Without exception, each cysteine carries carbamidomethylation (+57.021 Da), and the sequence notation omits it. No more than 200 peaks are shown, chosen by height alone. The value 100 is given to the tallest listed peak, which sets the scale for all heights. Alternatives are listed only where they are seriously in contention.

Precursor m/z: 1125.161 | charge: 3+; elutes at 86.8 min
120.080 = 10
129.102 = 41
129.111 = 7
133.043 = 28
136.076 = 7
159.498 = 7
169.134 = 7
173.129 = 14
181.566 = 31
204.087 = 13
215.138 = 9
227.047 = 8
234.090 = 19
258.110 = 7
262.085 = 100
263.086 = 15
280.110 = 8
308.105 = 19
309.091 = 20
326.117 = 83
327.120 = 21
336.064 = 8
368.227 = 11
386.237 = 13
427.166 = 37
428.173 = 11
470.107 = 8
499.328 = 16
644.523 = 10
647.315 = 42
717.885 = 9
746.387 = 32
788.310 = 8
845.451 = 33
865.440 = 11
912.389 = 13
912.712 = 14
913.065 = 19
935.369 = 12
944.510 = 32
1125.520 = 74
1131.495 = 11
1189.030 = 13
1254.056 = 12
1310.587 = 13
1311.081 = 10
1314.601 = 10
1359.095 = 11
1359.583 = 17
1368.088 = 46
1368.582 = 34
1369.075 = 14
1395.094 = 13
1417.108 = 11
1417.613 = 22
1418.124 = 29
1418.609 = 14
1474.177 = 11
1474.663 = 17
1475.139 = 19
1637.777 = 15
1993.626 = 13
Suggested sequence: SLKGIKTCN[Deamidated]CETEDYGEKFDENDVITCF (prob. 65%)
Neutral mass: 3372.461 Da
What each peak is:
120.080  Imm-F
133.043  Imm-C(cam)
136.076  Imm-Y
173.129  a2
308.105  y2-H2O
326.117  y2
327.120  y2 isotope
368.227  b4-H2O
386.237  b4
427.166  y3
428.173  y3 isotope
499.328  b5
1131.495  b19++
1189.030  b20++
1310.587  b22++
1311.081  b22++ isotope
1359.095  b23-H2O++
1368.088  b23++
1368.582  b23++ isotope
1369.075  b23++ 2nd isotope
1417.613  b24++
1418.124  b24++ isotope
1474.177  b25++

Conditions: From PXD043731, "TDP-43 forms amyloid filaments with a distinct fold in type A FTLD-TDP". The sample originates from Homo sapiens. The digest was prepared with chymotrypsin. Spectra from Orbitrap Eclipse, fragmentation method HCD.